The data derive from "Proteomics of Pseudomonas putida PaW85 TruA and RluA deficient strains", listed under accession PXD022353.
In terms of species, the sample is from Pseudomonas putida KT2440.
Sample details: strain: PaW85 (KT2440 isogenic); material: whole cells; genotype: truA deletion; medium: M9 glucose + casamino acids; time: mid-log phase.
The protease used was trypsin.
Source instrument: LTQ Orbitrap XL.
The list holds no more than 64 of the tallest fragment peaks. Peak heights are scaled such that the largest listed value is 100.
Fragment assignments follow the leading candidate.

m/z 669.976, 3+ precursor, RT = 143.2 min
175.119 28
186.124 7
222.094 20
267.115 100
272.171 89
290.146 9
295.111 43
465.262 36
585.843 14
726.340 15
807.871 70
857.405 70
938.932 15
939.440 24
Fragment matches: 175.119 y1; 290.146 y2; 465.262 y7++; 726.340 y11++; 807.871 y12++; 857.405 y13++; 938.932 y14++; 295.111 b2; 267.115 a2; 939.440 y14++ M+1
Ranking:
1) MYVYDEYDQRIIEDR | 0.99
Molecular formula: C88H130N22O30S; Calculated mass: 2006.9044 Da; Share of listed intensity explained: 76%; Cleavages seen: 7 of 14; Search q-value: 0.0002; Protein match: Sulphite reductase hemoprotein, beta subunit (cysI, Q88KB9); Organism: Pseudomonas putida